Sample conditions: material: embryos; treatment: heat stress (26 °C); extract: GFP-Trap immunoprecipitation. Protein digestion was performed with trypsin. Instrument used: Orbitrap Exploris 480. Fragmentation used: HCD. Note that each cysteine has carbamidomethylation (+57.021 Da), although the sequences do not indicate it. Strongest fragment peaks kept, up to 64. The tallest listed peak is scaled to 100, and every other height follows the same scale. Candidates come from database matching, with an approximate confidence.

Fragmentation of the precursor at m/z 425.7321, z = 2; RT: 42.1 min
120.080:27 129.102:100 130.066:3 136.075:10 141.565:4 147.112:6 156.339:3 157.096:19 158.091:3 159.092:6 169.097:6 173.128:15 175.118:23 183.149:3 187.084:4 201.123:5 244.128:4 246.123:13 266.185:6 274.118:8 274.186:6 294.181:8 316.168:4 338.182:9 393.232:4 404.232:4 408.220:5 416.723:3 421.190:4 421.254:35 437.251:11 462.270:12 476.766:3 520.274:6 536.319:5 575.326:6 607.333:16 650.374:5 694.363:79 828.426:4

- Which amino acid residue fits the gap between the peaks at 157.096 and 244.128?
  For a gap of 87.032, the match is serine (S), with residue mass 87.032.

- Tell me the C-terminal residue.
  Residue: arginine (R).

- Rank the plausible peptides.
  GVSWFVR [firm, 99%]

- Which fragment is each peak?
    120.080 imm(F)
  129.102 a2
  157.096 b2
  158.091 y1-17
  159.092 imm(W)
  175.118 y1
  244.128 b3
  246.123 int. SW-28
  274.118 int. SW
  274.186 y2
  416.723 precursor-18^2
  421.254 y3
  607.333 y4
  694.363 y5

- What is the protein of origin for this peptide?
  Fatty acid-binding protein homolog 3 (lbp-3, Q20222), residues 47 to 53.

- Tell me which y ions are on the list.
  y1, y2, y3, y4 and y5.

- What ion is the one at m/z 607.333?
  That peak, m/z 607.333, is y4: the last 4 residues (WFVR), charge 1+.